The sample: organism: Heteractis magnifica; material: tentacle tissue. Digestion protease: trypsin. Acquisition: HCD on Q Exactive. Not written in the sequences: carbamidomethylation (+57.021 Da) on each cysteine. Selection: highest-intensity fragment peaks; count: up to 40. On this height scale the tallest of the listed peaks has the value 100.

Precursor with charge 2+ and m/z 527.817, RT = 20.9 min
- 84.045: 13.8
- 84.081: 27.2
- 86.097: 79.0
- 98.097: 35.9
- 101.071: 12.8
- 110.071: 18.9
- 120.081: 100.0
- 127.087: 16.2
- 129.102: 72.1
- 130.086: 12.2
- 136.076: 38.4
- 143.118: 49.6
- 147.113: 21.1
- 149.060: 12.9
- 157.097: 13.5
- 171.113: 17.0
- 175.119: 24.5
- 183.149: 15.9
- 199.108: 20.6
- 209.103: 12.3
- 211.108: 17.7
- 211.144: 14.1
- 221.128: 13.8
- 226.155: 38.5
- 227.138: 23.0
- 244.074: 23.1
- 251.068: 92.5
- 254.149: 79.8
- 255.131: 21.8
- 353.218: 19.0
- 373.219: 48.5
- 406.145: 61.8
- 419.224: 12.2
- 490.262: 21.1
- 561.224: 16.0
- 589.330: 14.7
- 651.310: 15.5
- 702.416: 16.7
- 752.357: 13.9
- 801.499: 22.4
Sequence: (+26)-VQVLVASGQK (0.85)
PTMs: an acetaldehyde adduct on the N-terminus | Theoretical neutral mass: 1053.6182 Da | Bond coverage: 6 of 9 | Observed mass: 1053.619 Da | Residues whose order the peaks leave open: V1-Q2, S7-Q9
Annotated peaks: b2 at 254.149; L/I immonium at 86.097; y1-H2O at 129.102; a2 at 226.155; a1 at 98.097; K-NH3 immonium at 84.081; y1 at 147.113; y5 at 490.262; b3 at 353.218; y7 at 702.416; y6 at 589.330; Q-NH3 immonium at 84.045; Q immonium at 101.071; y4 at 419.224; y1-NH3 at 130.086